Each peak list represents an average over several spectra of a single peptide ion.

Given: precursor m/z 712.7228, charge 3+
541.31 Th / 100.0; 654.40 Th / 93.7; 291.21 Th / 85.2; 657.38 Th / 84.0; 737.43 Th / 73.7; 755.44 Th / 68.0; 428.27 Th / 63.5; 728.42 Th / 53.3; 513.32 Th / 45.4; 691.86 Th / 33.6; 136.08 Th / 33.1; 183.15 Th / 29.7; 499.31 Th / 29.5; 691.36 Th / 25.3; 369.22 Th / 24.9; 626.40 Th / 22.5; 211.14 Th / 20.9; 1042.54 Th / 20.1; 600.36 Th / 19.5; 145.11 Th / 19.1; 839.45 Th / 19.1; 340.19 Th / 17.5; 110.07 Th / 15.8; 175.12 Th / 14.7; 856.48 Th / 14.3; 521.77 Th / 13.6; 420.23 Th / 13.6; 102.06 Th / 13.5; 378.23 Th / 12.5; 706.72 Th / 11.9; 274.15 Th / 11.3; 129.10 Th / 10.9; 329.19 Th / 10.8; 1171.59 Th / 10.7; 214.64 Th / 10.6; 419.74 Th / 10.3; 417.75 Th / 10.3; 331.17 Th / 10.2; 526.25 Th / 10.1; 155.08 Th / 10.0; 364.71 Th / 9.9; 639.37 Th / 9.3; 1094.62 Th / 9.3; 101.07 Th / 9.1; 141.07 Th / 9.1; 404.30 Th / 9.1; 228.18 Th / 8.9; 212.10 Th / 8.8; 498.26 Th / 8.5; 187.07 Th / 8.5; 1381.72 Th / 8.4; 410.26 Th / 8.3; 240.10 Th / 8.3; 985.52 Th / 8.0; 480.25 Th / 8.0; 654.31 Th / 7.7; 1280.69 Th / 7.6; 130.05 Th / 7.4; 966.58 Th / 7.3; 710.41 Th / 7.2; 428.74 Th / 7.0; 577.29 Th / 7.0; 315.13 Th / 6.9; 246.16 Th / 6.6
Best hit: (itraq4)-EGPIITPLEGEQAGTAHK(itraq4) (confidence 0.99)
Modifications: an iTRAQ 4-plex tag on the N-terminus and an iTRAQ 4-plex tag on K18; Calculated monoisotopic mass: 2135.1466 Da; Order not shown by the fragments: P3-I4, P7-L8
Fragment assignments:
541.31 Th / 100.0 "b4"; 654.40 Th / 93.7 "b5"; 291.21 Th / 85.2 "y1"; 657.38 Th / 84.0 "y5"; 737.43 Th / 73.7 "b6-H2O"; 755.44 Th / 68.0 "b6"; 428.27 Th / 63.5 "y2"; 728.42 Th / 53.3 "y6"; 513.32 Th / 45.4 "a4"; 691.86 Th / 33.6 "y12++ isotope"; 136.08 Th / 33.1 "unassigned"; 183.15 Th / 29.7 "int. PI-CO"; 499.31 Th / 29.5 "y3"; 691.36 Th / 25.3 "y12++"; 369.22 Th / 24.9 "unassigned"; 626.40 Th / 22.5 "a5"; 211.14 Th / 20.9 "int. PI"; 1042.54 Th / 20.1 "y9"; 600.36 Th / 19.5 "y4"; 145.11 Th / 19.1 "whole tag"; 839.45 Th / 19.1 "y7-NH3"; 340.19 Th / 17.5 "int. PLE"; 110.07 Th / 15.8 "immonium H"; 175.12 Th / 14.7 "unassigned"; 856.48 Th / 14.3 "y7"; 521.77 Th / 13.6 "y9++"; 420.23 Th / 13.6 "y7-NH3++"; 102.06 Th / 13.5 "immonium E"; 378.23 Th / 12.5 "unassigned"; 706.72 Th / 11.9 "precursor-H2O+++"; 274.15 Th / 11.3 "b1"; 129.10 Th / 10.9 "unassigned"; 329.19 Th / 10.8 "y5++"; 1171.59 Th / 10.7 "y10"; 214.64 Th / 10.6 "y2++"; 419.74 Th / 10.3 "y7-H2O++"; 417.75 Th / 10.3 "unassigned"; 331.17 Th / 10.2 "b2"; 526.25 Th / 10.1 "int. PLEGE"; 155.08 Th / 10.0 "int. GP"; 364.71 Th / 9.9 "y6++"; 639.37 Th / 9.3 "y5-H2O"; 1094.62 Th / 9.3 "b9"; 101.07 Th / 9.1 "immonium Q"; 141.07 Th / 9.1 "unassigned"; 404.30 Th / 9.1 "unassigned"; 228.18 Th / 8.9 "unassigned"; 212.10 Th / 8.8 "unassigned"; 498.26 Th / 8.5 "unassigned"; 187.07 Th / 8.5 "int. EG"; 1381.72 Th / 8.4 "y12"; 410.26 Th / 8.3 "y2-H2O"; 240.10 Th / 8.3 "unassigned"; 985.52 Th / 8.0 "y8"; 480.25 Th / 8.0 "unassigned"; 654.31 Th / 7.7 "int. PLEGEQ"; 1280.69 Th / 7.6 "b11"; 130.05 Th / 7.4 "unassigned"; 966.58 Th / 7.3 "unassigned"; 710.41 Th / 7.2 "y6-H2O"; 428.74 Th / 7.0 "y7++"; 577.29 Th / 7.0 "y10-H2O++"; 315.13 Th / 6.9 "int. GEQ"; 246.16 Th / 6.6 "a1"

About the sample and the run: Organism: Plasmodium falciparum. The data were collected using HCD fragmentation.